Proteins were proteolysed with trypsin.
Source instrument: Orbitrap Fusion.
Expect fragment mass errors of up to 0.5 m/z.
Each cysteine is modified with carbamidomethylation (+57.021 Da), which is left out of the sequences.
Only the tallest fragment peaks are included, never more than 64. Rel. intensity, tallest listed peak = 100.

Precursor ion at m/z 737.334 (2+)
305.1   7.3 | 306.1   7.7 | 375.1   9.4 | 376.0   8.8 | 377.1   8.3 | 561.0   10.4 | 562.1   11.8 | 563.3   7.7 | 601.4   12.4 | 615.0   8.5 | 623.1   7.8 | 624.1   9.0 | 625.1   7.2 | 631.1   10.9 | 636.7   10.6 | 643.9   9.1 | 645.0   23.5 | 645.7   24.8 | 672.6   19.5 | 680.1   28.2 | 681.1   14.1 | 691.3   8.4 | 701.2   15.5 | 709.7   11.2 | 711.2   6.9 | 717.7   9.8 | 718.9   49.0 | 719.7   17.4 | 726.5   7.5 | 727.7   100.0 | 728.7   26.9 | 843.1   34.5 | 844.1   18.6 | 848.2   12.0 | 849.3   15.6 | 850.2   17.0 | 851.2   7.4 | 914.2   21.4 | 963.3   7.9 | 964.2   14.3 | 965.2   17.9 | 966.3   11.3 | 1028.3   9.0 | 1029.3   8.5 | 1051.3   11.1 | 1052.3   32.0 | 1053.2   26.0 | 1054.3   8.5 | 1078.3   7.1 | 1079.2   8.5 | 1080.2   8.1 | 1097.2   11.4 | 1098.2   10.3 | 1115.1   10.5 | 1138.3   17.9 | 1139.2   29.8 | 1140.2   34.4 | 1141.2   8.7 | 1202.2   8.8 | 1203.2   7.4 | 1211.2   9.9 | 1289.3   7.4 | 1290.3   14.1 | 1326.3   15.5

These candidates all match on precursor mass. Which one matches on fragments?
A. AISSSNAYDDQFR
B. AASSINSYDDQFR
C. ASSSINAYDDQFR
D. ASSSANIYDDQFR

A
Matched b and y fragment ions: 10 for A, 4 for B, 7 for C and 5 for D.

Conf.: 99%
Fragment annotation: 680.1 = y5+, 843.1 = y6+, 914.2 = y7+, 1028.3 = y8+, 1115.1 = y9+, 1202.2 = y10+, 1289.3 = y11+, 631.1 = b7+, 305.1 = y2-NH3+, 1097.2 = y9-H2O+, 681.1 = y5+ iso1, 844.1 = y6+ iso1, 1203.2 = y10+ iso1